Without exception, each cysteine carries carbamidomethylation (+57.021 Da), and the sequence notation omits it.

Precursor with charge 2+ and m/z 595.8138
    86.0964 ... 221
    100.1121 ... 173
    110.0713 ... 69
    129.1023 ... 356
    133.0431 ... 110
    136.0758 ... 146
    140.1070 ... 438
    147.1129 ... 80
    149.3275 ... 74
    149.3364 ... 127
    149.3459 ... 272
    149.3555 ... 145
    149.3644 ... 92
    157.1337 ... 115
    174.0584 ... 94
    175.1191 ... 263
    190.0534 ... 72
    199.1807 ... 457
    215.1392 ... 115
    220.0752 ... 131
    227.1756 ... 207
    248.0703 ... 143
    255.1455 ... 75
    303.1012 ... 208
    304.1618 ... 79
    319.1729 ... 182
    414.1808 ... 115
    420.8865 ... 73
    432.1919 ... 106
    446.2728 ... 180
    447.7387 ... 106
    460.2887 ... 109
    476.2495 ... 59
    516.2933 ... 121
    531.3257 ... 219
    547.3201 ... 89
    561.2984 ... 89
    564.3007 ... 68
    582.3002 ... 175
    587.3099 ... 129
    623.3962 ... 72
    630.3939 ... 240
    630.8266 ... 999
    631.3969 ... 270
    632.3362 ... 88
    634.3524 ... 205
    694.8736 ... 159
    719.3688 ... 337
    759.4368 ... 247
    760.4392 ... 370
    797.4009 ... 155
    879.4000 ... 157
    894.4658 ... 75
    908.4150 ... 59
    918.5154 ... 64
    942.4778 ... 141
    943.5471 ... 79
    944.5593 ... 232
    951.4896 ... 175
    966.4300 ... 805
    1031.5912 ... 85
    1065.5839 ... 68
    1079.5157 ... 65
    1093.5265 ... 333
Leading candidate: CSK[Propionyl]EVATAIR [90%]
Intensity explained: 16%
Protein match: Small ribosomal subunit protein uS5 (RPS2, P15880)
Location: 143-152
Neutral mass: 1189.613 Da
Order taken from the database: C1-S2, T7-I9
Peak annotations:
m/z 175.1191: y1
m/z 759.4368: y7
m/z 630.3939: y6
m/z 86.0964: imm(L/I)
m/z 531.3257: y5
m/z 248.0703: b2
m/z 220.0752: a2
m/z 414.1808: b3-H2O
m/z 133.0431: a1
m/z 460.2887: y4
m/z 432.1919: b3

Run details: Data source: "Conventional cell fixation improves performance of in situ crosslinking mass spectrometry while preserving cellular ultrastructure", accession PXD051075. The study covers Escherichia coli and Homo sapiens. The sample: strain: A549; material: cells; treatment: 4% formaldehyde fixation; dose: 1 mM labeling reagent; time: 30 min labeling; medium: Ham's F-12K with 10% FBS. Proteolysis: trypsin. MS instrument: Orbitrap Eclipse | fragmentation: HCD.